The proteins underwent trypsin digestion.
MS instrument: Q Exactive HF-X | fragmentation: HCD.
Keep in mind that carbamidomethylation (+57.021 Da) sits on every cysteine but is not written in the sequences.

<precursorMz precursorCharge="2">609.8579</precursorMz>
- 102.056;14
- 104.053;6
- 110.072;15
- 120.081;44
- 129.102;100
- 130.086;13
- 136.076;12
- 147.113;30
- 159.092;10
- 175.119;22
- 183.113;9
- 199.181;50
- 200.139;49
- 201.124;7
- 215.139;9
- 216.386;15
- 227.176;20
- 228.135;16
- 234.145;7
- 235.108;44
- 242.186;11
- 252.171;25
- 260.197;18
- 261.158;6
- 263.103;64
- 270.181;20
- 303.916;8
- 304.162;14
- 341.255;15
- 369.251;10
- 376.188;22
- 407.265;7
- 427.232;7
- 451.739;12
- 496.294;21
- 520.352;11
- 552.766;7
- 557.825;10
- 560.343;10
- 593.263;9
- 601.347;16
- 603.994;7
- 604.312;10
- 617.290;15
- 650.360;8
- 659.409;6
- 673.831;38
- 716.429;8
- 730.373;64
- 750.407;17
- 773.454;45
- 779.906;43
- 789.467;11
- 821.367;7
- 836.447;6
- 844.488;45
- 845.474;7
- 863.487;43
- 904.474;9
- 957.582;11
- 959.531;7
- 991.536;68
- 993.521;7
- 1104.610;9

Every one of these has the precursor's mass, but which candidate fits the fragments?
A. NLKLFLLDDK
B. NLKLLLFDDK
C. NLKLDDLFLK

Best fit: C
Matches (b and y ions) = 6 for A, 6 for B and 9 for C.

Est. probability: 0.99
Fragment ions: 129.102 is y1-18, 200.139 is a2, 120.081 is imm(F), 863.487 is y7, 147.113 is y1, 496.294 is y8(2+), 260.197 is y2, 750.407 is y6, 228.135 is b2, 601.347 is parent-17(2+), 130.086 is y1-17, 242.186 is y2-18, 520.352 is y4, 845.474 is y7-18, 959.531 is b8, 407.265 is y3
Probable second peptide in the scan: DFLAGGVAAAISK (2+, m/z 610.34): 234.145 is y2, 263.103 is b2, 376.188 is b3, 560.343 is y6, 659.409 is y7, 716.429 is y8, 773.454 is y9, 844.488 is y10